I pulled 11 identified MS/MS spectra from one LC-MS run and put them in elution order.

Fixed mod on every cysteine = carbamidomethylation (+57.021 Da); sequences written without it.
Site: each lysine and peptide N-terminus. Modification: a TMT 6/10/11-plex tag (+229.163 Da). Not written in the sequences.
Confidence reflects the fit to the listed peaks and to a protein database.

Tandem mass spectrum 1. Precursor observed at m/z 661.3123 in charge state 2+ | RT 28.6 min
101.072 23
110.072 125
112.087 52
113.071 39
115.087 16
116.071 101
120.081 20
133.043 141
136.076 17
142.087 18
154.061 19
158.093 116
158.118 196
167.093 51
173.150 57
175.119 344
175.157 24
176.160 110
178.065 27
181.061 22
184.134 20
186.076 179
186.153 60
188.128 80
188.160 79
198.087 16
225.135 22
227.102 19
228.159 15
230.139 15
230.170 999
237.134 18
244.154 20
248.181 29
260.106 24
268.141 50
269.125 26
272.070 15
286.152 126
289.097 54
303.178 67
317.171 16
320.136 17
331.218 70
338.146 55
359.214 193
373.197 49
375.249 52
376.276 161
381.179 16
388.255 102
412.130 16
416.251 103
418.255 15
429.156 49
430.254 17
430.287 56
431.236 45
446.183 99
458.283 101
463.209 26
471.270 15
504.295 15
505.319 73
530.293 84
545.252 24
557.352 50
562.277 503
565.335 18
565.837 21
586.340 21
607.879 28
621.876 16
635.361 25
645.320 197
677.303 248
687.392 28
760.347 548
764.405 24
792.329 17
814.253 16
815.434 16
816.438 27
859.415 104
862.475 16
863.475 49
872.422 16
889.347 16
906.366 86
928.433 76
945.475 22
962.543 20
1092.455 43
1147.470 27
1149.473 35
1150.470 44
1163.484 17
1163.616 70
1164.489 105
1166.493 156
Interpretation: WNDDVCQR
ID confidence: near certain
Other contenders: -
Molecular formula: C52[13C]4H85N16[15N]O18S
Theoretical neutral mass: 1320.6084 Da
Error: +1.3 ppm
Matched intensity: 53%
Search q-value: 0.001
Labelled peaks: 230.17: whole tag, 760.35: b4, 562.28: y4, 175.12: y1, 677.30: y5, 645.32: b3, 133.04: imm. C(cam), 286.15: y2-NH3, 158.09: y1-NH3, 859.42: b5, 416.25: b1, 388.26: a1, 446.18: y3-NH3, 906.37: y7, 530.29: b2, 303.18: y2, 112.09: imm. R-NH3, 463.21: y3, 545.25: y4-NH3, 101.07: imm. Q, 792.33: y6, 889.35: y7-NH3

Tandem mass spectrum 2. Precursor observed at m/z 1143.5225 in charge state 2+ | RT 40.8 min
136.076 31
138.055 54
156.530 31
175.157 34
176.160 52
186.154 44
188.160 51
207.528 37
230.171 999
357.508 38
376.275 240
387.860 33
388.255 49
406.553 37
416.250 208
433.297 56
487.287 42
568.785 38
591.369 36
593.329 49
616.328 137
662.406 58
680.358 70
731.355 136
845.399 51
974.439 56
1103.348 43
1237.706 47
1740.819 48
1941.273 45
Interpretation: WAEDNEVQNCMSCGK
ID confidence: near certain
Other contenders: -
Molecular formula: C88[13C]8H150N24[15N]2O32S3
Theoretical neutral mass: 2285.0281 Da
Error: +1.0 ppm
Matched intensity: 73%
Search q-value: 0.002
Labelled peaks: 230.17: whole tag, 376.28: y1, 416.25: b1, 616.33: b3, 731.36: b4, 680.36: y4, 433.30: y2, 974.44: b6, 845.40: b5, 593.33: y3, 388.26: a1, 487.29: b2

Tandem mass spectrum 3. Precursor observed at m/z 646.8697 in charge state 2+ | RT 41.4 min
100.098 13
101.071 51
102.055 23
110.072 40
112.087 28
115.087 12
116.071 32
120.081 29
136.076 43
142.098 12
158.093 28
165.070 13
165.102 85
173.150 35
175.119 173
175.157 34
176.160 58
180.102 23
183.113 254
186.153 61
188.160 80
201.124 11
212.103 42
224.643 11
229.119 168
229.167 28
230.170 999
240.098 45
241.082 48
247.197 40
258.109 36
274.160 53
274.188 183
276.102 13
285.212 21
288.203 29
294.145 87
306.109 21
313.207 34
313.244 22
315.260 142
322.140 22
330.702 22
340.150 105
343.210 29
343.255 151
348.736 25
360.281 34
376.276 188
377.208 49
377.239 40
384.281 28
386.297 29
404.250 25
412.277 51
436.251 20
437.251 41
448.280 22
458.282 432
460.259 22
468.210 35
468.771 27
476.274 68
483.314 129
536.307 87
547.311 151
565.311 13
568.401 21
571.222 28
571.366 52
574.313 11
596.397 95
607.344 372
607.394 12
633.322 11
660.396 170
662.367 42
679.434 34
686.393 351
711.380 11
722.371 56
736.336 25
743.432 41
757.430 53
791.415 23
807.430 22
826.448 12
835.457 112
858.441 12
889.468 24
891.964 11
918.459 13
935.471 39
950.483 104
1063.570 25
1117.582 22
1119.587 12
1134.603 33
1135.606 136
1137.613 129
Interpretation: LDLDACK
ID confidence: near certain
Other contenders: -
Molecular formula: C50[13C]8H99N11[15N]2O17S
Theoretical neutral mass: 1291.7212 Da
Error: +2.8 ppm
Matched intensity: 44%
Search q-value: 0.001
Labelled peaks: 230.17: whole tag, 458.28: b2, 607.34: y3, 686.39: b4, 376.28: y1, 343.26: b1, 315.26: a1, 835.46: y5, 950.48: y6, 536.31: y2, 722.37: y4, 757.43: b5, 571.37: b3

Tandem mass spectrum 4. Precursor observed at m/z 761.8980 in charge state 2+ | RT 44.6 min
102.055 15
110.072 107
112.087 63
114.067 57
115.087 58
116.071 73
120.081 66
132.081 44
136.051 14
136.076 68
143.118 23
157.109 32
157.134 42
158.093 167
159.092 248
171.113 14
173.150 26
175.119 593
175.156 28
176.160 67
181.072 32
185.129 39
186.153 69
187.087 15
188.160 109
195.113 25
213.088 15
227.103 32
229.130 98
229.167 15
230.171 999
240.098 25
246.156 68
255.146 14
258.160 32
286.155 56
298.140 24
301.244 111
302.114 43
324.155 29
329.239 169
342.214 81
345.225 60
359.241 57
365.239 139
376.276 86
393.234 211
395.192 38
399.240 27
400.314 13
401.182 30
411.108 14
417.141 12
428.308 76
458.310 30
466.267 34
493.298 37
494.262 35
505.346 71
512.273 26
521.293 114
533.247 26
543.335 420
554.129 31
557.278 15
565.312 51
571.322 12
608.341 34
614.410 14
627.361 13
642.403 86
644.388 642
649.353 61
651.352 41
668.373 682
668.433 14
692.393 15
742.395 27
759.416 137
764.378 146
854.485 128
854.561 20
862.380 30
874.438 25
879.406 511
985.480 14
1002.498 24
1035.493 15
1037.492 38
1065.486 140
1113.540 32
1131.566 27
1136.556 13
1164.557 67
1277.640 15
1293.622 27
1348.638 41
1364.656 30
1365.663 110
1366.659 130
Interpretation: YQQDDWVLAR
ID confidence: near certain
Other contenders: -
Molecular formula: C66[13C]4H104N17[15N]O20
Theoretical neutral mass: 1521.7779 Da
Error: +2.3 ppm
Matched intensity: 59%
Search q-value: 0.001
Labelled peaks: 230.17: whole tag, 644.39: y5, 175.12: y1, 879.41: b5, 159.09: imm. W, 393.23: b1, 158.09: y1-NH3, 764.38: b4, 1065.49: b6, 365.24: a1, 759.42: y6, 521.29: b2, 229.13: y2-NH3, 342.21: y3-NH3, 136.08: imm. Y, 246.16: y2, 1164.56: b7, 112.09: imm. R-NH3, 649.35: b3, 359.24: y3, 286.16: int. WV, 302.11: int. DW, 157.13: int. LA-CO, 185.13: int. LA, 1037.49: a6, 493.30: a2, 258.16: int. WV-CO, 1113.54: y9-NH3, 157.11: y1-H2O, 862.38: b5-NH3, 401.18: int. DWV, 458.31: y4, 742.40: y6-NH3, 399.24: int. WVL, 874.44: y7, 1002.50: y8, 1277.64: b8, 985.48: y8-NH3, 627.36: y5-NH3, 1136.56: a7, 417.14: int. DDW

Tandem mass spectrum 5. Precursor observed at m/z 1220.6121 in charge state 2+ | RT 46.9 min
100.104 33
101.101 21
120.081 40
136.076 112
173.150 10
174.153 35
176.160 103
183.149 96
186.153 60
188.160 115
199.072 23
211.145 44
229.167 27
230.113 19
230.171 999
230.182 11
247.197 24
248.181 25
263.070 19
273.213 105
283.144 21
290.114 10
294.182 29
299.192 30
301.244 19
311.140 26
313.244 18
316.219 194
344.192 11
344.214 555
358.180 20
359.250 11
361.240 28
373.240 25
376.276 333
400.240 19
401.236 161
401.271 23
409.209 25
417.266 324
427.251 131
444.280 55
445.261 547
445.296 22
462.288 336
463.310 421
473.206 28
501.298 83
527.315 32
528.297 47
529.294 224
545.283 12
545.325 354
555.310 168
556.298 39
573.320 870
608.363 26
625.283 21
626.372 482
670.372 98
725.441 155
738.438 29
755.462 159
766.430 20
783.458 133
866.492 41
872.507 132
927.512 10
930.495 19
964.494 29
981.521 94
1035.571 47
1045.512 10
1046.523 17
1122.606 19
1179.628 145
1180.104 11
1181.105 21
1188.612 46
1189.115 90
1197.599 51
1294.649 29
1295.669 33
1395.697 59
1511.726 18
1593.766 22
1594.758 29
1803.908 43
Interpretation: NTQPIM(ox)DTDGSYFVYSK
ID confidence: near certain
Other contenders: -
Molecular formula: C103[13C]8H168N22[15N]2O35S
Theoretical neutral mass: 2439.2034 Da
Error: +2.6 ppm
Matched intensity: 79%
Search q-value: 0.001
Labelled peaks: 230.17: whole tag, 573.32: b3, 344.21: b1, 445.26: b2, 626.37: y3, 463.31: y2, 545.33: a3, 376.28: y1, 417.27: a2, 316.22: a1, 555.31: b3-H2O, 755.46: a5, 725.44: y4, 1179.63: y8, 783.46: b5, 872.51: y5, 427.25: b2-H2O, 136.08: imm. Y, 670.37: b4, 183.15: int. PI-CO, 981.52: b7-CH4SO, 1189.12: precursor-CH4SO++ isotope, 1395.70: y10, 1197.60: b9-CH4SO, 1035.57: y6, 1188.61: precursor-CH4SO++, 211.15: int. PI, 1803.91: y14-CH4SO, 866.49: b6-CH4SO, 120.08: imm. F, 556.30: b3-NH3, 1594.76: y12-CH4SO isotope, 1294.65: y9, 473.21: int. PIM(ox)D, 608.36: y3-H2O, 311.14: int. YF, 445.30: y2-H2O, 1593.77: y12-CH4SO, 283.14: int. YF-CO, 358.18: int. PIM(ox), 766.43: b5-NH3, 1122.61: y7, 230.11: int. TQ, 930.50: b6, 263.07: int. M(ox)D, 359.25: y1-NH3, 1045.51: b7

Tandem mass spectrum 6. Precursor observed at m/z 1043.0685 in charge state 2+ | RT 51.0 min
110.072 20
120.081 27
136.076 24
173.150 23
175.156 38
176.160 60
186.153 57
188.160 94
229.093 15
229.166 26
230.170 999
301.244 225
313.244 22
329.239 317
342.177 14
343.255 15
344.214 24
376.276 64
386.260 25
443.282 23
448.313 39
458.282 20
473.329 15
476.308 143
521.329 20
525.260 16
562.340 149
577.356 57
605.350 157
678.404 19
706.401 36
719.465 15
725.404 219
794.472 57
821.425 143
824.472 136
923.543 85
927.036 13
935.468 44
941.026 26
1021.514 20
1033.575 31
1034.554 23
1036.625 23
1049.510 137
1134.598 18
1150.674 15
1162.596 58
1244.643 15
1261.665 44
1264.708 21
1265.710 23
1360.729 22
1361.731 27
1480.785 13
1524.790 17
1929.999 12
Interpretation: VFETDNNIVVYKGE
ID confidence: near certain
Other contenders: -
Molecular formula: C89[13C]8H151N19[15N]2O29
Theoretical neutral mass: 2084.1196 Da
Error: +1.4 ppm
Matched intensity: 83%
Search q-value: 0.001
Labelled peaks: 230.17: whole tag, 329.24: b1, 301.24: a1, 725.40: y4, 605.35: b3, 562.34: y3, 476.31: b2, 821.43: b5, 1049.51: b7, 824.47: y5, 923.54: y6, 1162.60: b8, 577.36: a3, 1261.67: b9, 935.47: b6, 448.31: a2, 706.40: b4, 120.08: imm. F, 1361.73: y10-H2O, 941.03: b12++, 136.08: imm. Y, 1265.71: y9 isotope, 1036.63: y7, 1034.55: precursor-NH3++, 1360.73: b10, 1264.71: y9, 521.33: int. YK, 1021.51: a7, 678.40: a4, 1134.60: a8, 229.09: int. NN, 719.47: int. VVYK, 1150.67: y8, 1244.64: b9-NH3, 342.18: int. NNI, 1480.79: y11

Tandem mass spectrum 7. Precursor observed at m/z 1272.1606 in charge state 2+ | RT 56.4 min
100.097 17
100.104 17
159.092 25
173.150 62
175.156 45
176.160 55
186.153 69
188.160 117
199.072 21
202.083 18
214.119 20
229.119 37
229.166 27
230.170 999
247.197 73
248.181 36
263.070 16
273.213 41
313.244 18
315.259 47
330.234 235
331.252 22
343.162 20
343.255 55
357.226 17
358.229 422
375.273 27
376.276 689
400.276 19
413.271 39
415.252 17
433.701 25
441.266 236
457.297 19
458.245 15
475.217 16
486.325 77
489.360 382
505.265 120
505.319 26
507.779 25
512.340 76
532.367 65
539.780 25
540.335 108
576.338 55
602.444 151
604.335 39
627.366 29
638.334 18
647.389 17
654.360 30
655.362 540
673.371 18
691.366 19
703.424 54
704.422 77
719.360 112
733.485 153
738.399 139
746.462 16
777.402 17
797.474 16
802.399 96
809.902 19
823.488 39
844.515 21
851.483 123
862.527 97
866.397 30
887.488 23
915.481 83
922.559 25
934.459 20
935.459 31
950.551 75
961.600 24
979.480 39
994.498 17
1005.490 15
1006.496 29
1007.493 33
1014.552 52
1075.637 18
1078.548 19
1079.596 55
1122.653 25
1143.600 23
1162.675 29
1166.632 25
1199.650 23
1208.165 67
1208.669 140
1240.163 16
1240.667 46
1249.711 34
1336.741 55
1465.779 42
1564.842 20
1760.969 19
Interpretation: QM(ox)VDM(ox)LVESSSNVEMILK
ID confidence: near certain
Other contenders: -
Molecular formula: C102[13C]8H189N23[15N]2O36S3
Theoretical neutral mass: 2542.3098 Da
Error: -1.3 ppm
Matched intensity: 66%
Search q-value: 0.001
Labelled peaks: 230.17: whole tag, 376.28: y1, 655.36: b4-CH4SO, 358.23: b1, 489.36: y2, 441.27: b2-CH4SO, 330.23: a1, 733.49: y4, 602.44: y3, 505.27: b2, 719.36: b4, 540.34: b3-CH4SO, 862.53: y5, 802.40: b5-CH4SO, 915.48: b6-CH4SO, 576.34: a3, 1336.74: y10, 1014.55: b7-CH4SO, 1465.78: y11, 604.34: b3, 979.48: b6, 1249.71: y9, 866.40: b5, 1162.68: y8, 961.60: y6, 1143.60: b8-CH4SO, 844.52: y5-H2O, 343.16: int. NVE, 1564.84: y12, 1078.55: b7, 691.37: a4, 1760.97: y14-CH4SO, 1075.64: y7, 1240.16: precursor-CH4SO++

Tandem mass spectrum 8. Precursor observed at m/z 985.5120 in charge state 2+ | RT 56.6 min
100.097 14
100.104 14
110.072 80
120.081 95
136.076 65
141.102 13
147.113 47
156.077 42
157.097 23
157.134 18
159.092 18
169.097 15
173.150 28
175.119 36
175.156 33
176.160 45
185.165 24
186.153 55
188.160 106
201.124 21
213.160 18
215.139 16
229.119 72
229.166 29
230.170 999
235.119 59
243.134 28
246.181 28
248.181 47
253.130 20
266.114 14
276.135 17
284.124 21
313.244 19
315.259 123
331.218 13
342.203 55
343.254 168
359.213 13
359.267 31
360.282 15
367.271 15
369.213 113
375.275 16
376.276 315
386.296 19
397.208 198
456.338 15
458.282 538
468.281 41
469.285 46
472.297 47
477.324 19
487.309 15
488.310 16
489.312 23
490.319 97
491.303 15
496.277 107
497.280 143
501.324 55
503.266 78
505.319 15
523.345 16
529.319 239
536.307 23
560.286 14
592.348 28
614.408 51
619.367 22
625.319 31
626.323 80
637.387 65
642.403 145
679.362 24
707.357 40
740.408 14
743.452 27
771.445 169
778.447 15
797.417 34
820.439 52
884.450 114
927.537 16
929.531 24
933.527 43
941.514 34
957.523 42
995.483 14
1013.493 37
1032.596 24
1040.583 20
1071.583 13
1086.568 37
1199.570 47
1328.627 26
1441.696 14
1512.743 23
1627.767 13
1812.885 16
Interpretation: LDALEWESCFNK
ID confidence: near certain
Other contenders: -
Molecular formula: C83[13C]8H138N18[15N]2O26S
Theoretical neutral mass: 1969.0021 Da
Error: +3.7 ppm
Matched intensity: 57%
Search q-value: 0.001
Labelled peaks: 230.17: whole tag, 458.28: b2, 376.28: y1, 529.32: b3, 771.45: b5, 343.25: b1, 642.40: b4, 315.26: a1, 884.45: y5, 490.32: y2, 120.08: imm. F, 637.39: y3, 501.32: a3, 614.41: a4, 1199.57: y7, 957.52: b6, 1013.49: y6, 1086.57: b7, 797.42: y4, 743.45: a5, 1328.63: y8, 929.53: a6, 1512.74: y10, 159.09: imm. W, 995.48: y6-H2O, 1441.70: y9, 1627.77: y11

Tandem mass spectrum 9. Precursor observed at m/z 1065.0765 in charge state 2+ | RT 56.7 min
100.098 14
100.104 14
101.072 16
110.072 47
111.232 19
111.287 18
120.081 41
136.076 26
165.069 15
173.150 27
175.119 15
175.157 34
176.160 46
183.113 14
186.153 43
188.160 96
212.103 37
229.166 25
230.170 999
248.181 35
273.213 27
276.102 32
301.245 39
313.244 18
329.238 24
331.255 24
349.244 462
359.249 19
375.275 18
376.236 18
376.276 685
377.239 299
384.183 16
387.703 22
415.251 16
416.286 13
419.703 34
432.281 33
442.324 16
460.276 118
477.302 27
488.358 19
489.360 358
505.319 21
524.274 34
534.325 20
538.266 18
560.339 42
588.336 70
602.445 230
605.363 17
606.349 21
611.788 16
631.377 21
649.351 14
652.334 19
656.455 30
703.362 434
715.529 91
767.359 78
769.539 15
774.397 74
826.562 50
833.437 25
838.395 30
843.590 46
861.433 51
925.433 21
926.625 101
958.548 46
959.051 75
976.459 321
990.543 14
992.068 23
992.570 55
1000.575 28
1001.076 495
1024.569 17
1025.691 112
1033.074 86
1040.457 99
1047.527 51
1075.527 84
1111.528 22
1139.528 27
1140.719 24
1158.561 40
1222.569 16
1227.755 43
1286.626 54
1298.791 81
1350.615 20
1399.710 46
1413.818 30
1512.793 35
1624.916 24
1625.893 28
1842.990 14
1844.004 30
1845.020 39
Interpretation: FM(ox)QDASDVM(ox)QLLLK
ID confidence: near certain
Other contenders: -
Molecular formula: C88[13C]8H159N19[15N]2O28S2
Theoretical neutral mass: 2128.1314 Da
Error: +3.3 ppm
Matched intensity: 70%
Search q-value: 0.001
Labelled peaks: 230.17: whole tag, 376.28: y1, 349.24: a1, 703.36: b4-CH4SO, 489.36: y2, 976.46: b7-CH4SO, 377.24: b1, 602.45: y3, 460.28: b2-CH4SO, 1025.69: y7-CH4SO, 926.63: y6-CH4SO, 1040.46: b7, 715.53: y4, 1033.07: precursor-CH4SO++, 1075.53: b8-CH4SO, 1298.79: y10-CH4SO, 767.36: b4, 774.40: b5-CH4SO, 588.34: b3-CH4SO, 861.43: b6-CH4SO, 826.56: y5-NH3, 843.59: y5, 1227.76: y9-CH4SO, 120.08: imm. F, 524.27: b2, 838.40: b5, 1413.82: y11-CH4SO, 1139.53: b8, 1140.72: y8-CH4SO, 1111.53: a8, 925.43: b6, 1350.62: b10-CH4SO, 359.25: y1-NH3, 652.33: b3, 101.07: imm. Q, 1222.57: b9-CH4SO

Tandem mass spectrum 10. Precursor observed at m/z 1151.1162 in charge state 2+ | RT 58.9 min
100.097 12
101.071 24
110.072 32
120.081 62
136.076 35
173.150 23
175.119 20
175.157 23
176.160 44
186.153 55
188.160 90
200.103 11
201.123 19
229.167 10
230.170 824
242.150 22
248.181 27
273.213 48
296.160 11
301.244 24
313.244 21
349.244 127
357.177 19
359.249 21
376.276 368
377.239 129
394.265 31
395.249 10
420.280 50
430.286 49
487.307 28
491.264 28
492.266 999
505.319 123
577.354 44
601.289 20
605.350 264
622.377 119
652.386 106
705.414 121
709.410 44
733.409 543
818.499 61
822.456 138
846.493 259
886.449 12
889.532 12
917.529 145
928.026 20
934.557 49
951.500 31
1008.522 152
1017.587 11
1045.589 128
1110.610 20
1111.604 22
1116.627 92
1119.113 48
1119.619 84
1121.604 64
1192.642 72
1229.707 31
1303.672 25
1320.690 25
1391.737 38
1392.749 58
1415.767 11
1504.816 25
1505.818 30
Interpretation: FDLQLAQALGESM(ox)FEK
ID confidence: near certain
Other contenders: -
Molecular formula: C98[13C]8H167N21[15N]2O31S
Theoretical neutral mass: 2300.2128 Da
Error: +2.2 ppm
Matched intensity: 84%
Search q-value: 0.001
Labelled peaks: 492.27: b2, 230.17: whole tag, 733.41: b4, 376.28: y1, 605.35: b3, 846.49: b5, 1008.52: y7-CH4SO, 917.53: b6, 822.46: y5-CH4SO, 377.24: b1, 1045.59: b7, 349.24: a1, 505.32: y2, 705.41: a4, 652.39: y3, 1116.63: b8, 1119.62: precursor-CH4SO++ isotope, 1192.64: y9-CH4SO, 1121.60: y8-CH4SO, 120.08: imm. F, 818.50: a5, 1392.75: y11-CH4SO isotope, 1119.11: precursor-CH4SO++, 577.35: a3, 1391.74: y11-CH4SO, 1229.71: b9, 951.50: y6-CH4SO, 1505.82: y12-CH4SO isotope, 487.31: y2-H2O, 1504.82: y12-CH4SO, 101.07: imm. Q, 242.15: int. LQ, 359.25: y1-NH3, 357.18: int. DLQ, 889.53: a6, 886.45: y5, 1415.77: b11, 1017.59: a7, 200.10: int. AQ

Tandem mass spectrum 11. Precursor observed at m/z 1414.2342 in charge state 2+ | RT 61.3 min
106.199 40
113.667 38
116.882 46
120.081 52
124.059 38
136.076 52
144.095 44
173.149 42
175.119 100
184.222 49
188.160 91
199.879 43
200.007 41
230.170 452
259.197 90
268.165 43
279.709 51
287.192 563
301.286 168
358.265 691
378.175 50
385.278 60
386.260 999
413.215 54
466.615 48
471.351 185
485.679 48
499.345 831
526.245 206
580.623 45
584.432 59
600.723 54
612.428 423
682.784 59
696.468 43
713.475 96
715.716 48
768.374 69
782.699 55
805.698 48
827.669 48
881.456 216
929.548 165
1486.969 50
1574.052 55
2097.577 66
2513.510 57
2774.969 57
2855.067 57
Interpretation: GVILTSECPGIFSAGLDLLEMYGR
ID confidence: very likely
Other contenders: -
Molecular formula: C123[13C]4H204N29[15N]O38S2
Theoretical neutral mass: 2826.4499 Da
Error: +1.4 ppm
Matched intensity: 76%
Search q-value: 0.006
Labelled peaks: 386.26: b2, 499.35: b3, 358.27: a2, 287.19: b1, 230.17: whole tag, 612.43: b4, 881.46: y7, 526.25: y4, 471.35: a3, 929.55: b7, 175.12: y1, 713.48: b5, 259.20: a1, 768.37: y6, 584.43: a4, 120.08: imm. F, 136.08: imm. Y, 378.18: y3-NH3, 268.17: int. PGI

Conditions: The sample was sourced from Mus musculus. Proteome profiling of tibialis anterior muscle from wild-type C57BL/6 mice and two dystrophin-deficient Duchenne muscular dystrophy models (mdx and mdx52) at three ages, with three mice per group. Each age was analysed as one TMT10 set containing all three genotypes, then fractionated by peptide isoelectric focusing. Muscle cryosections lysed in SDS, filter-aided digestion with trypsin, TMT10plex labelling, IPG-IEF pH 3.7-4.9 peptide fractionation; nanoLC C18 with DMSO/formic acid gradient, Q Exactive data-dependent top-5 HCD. The sample: strain: C57BL/6 background; material: tibialis anterior muscle; health: mixed: healthy and Duchenne muscular dystrophy models; multiplexed genotypes: wild type, mdx, mdx52 (3 mice each); fraction: IEF fraction 26. Proteolytic enzyme: trypsin. How were the spectra acquired? On Q Exactive, using HCD.